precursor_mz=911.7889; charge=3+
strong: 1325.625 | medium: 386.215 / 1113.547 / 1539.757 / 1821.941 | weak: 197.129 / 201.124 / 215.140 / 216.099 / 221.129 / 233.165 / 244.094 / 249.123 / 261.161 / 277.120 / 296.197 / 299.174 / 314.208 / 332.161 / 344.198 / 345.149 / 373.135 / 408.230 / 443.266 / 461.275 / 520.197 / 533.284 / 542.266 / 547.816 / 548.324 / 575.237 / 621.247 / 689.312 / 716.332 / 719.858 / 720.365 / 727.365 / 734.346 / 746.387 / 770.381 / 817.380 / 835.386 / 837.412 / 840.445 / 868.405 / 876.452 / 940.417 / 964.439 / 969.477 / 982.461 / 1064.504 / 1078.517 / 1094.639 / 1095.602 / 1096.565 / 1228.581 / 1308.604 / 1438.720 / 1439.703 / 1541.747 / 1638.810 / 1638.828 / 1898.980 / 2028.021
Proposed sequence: ITFTNEEFLVTLPDGSEIH[Carbamidomethyl]FPNR (confidence 90%)
Chemical formula: C124H185N31O39
Explained intensity: 81%
Cleavages seen: 14 of 22
Protein match: Galectin (lgals2a, Q6TGN5)
Protein's organism: Danio rerio
Labelled peaks:
| m/z | ion |
|---|---|
| 1325.625 | y11 |
| 1113.547 | y9 |
| 1539.757 | y13 |
| 386.215 | y3 |
| 533.284 | y4 |
| 1638.828 | y14 |
| 727.365 | y5 |
| 215.140 | b2 |
| 1438.720 | y12 |
| 344.198 | b3-H2O |
| 770.381 | y13++ |
| 720.365 | y12++ isotope |
| 221.129 | internal TF-CO |
| 197.129 | b2-H2O |
| 719.858 | y12++ |
| 249.123 | internal TF |
| 964.439 | b8-H2O |
| 876.452 | y15++ |
| 1898.980 | y16 |
| 1228.581 | y10 |
| 840.445 | y6 |
| 2028.021 | y17 |
| 1308.604 | y11-NH3 |
| 817.380 | b7-H2O |
| 296.197 | internal LVT-H2O |
| 261.161 | internal FL |
| 1078.517 | b9-NH3 |
| 835.386 | b7 |
| 314.208 | internal LVT |
| 244.094 | internal NE |
| 233.165 | internal FL-CO |
| 373.135 | internal NEE |
| 216.099 | internal TN |
| 689.312 | b6-NH3 |
| 201.124 | internal VT |
| 982.461 | b8 |
| 277.120 | internal EF |
| 461.275 | internal FLVT |

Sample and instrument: Sample source (organism): Danio rerio. Conditions of this sample: material: regenerating mandible tissue. Enzyme used for proteolysis: trypsin. The mass spectrometer used for acquisition was Q Exactive HF. Multiply charged fragments may be listed at their singly charged m/z, since the data were charge-deconvoluted.